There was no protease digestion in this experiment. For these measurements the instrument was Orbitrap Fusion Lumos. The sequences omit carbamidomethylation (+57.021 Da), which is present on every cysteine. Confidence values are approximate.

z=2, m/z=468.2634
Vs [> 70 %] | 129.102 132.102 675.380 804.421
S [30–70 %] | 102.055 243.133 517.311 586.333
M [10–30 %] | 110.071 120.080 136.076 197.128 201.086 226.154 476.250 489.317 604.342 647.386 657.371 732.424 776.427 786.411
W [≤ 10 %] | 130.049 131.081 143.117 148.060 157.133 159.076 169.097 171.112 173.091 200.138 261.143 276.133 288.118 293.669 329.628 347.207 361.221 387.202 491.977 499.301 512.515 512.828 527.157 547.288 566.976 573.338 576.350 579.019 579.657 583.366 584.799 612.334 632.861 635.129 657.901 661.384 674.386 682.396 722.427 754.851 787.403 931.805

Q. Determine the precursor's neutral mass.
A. Taking the proton mass 1.00728 off the m/z and then multiplying by 2 gives 934.512 Da.

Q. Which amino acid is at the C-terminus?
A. Leucine or isoleucine, L/I.

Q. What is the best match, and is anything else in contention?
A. {"KAFGLSAEL": "99%"}

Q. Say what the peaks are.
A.
  132.10 y1
  261.14 y2
  200.14 b2
  347.21 b3
  517.31 b5
  604.34 b6
  675.38 b7
  804.42 b8
  243.13 y2-18
  387.20 b4-17
  499.30 b5-18
  586.33 b6-18
  293.67 b6-18^2+
  657.37 b7-18
  786.41 b8-18
  489.32 a5
  576.35 a6
  647.39 a7
  776.43 a8
  131.08 int SA-28
  143.12 int GL-28
  159.08 int SA
  171.11 int GL
  173.09 int AE-28
  201.09 int AE
  276.13 int AFG
  288.12 int SAE
  102.06 E immonium
  120.08 F immonium